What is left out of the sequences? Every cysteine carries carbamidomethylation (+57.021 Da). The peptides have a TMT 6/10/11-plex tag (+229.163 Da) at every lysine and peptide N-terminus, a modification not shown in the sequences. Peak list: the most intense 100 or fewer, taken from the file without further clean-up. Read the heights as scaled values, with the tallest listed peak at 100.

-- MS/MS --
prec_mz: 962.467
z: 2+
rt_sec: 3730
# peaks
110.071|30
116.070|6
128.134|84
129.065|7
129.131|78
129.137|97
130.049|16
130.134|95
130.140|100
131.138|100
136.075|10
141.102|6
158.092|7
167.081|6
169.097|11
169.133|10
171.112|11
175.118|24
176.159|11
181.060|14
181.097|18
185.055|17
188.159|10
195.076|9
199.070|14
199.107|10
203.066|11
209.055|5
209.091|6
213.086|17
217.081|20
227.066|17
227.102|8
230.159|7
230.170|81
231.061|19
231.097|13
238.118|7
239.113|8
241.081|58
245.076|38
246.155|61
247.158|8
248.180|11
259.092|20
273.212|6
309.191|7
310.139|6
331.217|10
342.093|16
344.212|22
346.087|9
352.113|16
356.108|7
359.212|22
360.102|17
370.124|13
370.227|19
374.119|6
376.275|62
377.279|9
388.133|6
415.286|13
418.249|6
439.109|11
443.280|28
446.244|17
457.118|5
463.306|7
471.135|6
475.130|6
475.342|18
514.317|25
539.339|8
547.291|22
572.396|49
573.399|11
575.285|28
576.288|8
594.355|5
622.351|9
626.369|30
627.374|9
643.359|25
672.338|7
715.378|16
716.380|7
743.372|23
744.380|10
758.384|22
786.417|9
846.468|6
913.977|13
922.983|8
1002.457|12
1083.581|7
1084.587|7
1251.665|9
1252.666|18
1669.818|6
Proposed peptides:
#1 ESEPAPAS[+79.9663]VTALTDAR (0.95)
Mods: phosphorylation on S8
Molecular formula: C75[13C]4H132N20[15N]O32P
Backbone bonds with an ion: 8 of 15
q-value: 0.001
Source protein: Heat shock factor protein 1 (HSF1, Q00613)
Taxon: Homo sapiens
Measured neutral mass: 1922.919 Da
Stretches of unproven order: P6-S8, V9-D14
Assignments:
* 175.118 = y1
* 246.155 = y2
* 846.468 = y8
* 359.212 = b1
* 446.244 = b2
* 575.285 = b3
* 672.338 = b4
* 743.372 = b5
* 158.092 = y1-17
* 1083.581 = y11-98
* 1251.665 = y13-98
* 331.217 = a1
* 418.249 = a2
* 547.291 = a3
* 715.378 = a5
* 230.170 = whole tag
* 128.134 = tag reporter
* 129.131 = tag reporter
* 129.137 = tag reporter
* 130.134 = tag reporter
* 130.140 = tag reporter
* 131.138 = tag reporter
* 247.158 = y2+i
* 576.288 = b3+i
* 716.380 = a5+i
* 744.380 = b5+i
* 1084.587 = y11-98+i

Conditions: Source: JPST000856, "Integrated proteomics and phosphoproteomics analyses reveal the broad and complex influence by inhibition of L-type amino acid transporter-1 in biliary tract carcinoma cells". Taxonomy: Homo sapiens. Sample details: strain: KKU-213; material: biliary tract cancer cells; extract: IMAC phosphopeptide enrichment. Protease for the digest: trypsin. Instrument of acquisition: Q Exactive.